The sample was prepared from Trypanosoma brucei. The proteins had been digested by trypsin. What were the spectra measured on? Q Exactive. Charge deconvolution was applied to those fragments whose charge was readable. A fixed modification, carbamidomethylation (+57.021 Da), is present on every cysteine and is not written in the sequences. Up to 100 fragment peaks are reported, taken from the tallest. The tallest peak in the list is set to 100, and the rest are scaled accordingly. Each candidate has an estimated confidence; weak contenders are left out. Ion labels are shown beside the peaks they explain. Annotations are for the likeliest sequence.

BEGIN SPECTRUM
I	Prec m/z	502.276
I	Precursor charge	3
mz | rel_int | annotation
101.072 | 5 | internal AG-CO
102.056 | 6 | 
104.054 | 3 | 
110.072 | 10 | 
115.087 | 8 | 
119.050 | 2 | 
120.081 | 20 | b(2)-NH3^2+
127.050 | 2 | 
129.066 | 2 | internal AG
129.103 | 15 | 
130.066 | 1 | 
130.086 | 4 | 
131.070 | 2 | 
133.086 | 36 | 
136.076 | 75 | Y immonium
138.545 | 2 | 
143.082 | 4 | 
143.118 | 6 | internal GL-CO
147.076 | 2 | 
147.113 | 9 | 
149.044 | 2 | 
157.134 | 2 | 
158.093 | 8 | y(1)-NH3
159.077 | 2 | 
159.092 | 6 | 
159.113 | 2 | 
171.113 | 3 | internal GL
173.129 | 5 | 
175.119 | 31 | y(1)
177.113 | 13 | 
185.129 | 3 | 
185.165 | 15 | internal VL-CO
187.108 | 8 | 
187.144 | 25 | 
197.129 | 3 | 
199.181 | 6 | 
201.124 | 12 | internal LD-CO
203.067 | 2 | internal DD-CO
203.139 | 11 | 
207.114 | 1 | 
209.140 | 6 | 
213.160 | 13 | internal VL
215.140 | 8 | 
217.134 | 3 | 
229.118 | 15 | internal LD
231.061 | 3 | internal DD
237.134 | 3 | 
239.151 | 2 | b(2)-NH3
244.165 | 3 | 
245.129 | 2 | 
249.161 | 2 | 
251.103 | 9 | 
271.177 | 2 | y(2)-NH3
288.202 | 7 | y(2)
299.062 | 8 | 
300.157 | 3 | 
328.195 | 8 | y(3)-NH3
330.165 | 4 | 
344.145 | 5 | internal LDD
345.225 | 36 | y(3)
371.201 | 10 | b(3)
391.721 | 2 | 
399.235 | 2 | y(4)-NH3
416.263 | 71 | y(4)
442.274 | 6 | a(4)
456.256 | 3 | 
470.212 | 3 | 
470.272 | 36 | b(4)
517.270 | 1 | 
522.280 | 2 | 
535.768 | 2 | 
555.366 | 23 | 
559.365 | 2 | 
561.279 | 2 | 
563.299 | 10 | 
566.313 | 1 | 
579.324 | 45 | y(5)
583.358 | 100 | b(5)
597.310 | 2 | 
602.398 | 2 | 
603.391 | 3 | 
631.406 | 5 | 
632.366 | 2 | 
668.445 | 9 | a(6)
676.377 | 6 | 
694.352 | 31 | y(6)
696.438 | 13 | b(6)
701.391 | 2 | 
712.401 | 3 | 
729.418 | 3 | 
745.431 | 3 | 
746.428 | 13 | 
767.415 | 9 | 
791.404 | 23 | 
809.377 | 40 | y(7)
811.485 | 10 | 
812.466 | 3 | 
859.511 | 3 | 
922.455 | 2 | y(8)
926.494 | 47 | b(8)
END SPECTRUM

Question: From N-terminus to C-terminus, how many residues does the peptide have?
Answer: 13 residues.

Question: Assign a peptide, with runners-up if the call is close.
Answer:
1. VRDVLLDDYAGLR (very high)

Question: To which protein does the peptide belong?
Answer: Retrotransposon hot spot (RHS) protein, putative (3B10.140, D7SGA3), residues 68 to 80; the same sequence is also encoded elsewhere (other genes: 2).

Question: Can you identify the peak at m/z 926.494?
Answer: At m/z 926.494: b(8), corresponding to the first 8 residues (VRDVLLDD), charge 1+.

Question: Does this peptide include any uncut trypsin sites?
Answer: 1, after R2.